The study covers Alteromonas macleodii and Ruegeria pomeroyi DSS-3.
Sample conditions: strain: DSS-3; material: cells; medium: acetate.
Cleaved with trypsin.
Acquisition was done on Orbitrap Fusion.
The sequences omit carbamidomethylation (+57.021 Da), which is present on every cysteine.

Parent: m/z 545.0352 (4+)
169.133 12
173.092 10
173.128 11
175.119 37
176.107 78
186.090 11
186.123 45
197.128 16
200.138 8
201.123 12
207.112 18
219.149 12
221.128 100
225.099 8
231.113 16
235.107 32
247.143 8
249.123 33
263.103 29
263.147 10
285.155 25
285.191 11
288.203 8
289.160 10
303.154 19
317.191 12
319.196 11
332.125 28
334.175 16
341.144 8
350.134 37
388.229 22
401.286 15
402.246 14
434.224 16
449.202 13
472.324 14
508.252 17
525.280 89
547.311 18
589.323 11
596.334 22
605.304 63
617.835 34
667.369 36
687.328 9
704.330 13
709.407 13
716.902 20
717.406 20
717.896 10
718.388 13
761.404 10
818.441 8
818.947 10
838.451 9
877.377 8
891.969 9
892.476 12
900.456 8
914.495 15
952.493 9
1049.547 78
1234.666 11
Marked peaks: 175.119 y1 | 317.191 y3 | 388.229 y4 | 263.147 y5++ | 709.407 y7 | 838.451 y8 | 952.493 y9 | 1049.547 y10 | 589.323 y11++ | 1234.666 y12 | 617.835 y12++ | 667.369 y13++ | 716.902 y14++ | 249.123 b2 | 231.113 b2-H2O | 221.128 a2 | 186.123 internal GK | 207.112 internal SF-CO | 219.149 internal FV-CO | 235.107 internal SF | 247.143 internal FV | 263.103 internal FD | 285.191 internal VGK | 332.125 internal FDS-H2O | 334.175 internal SFV | 341.144 internal PNE | 350.134 internal FDS | 449.202 internal DSFV | 717.406 y14++ 13C
Likeliest peptide: FTFDSFVVGKPNELAHAAAR - 99%
Formula: C100H149N27O28
Share of listed intensity explained: 53%
Backbone bonds with an ion: 13 of 19
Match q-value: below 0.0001
Protein match: Chromosomal replication initiator protein DnaA (dnaA, Q5LWV4)
Taxon: Ruegeria pomeroyi
Measured neutral mass: 2176.112 Da
Order not fixed by the main ion series: F1-T2, F3-F6, L14-A15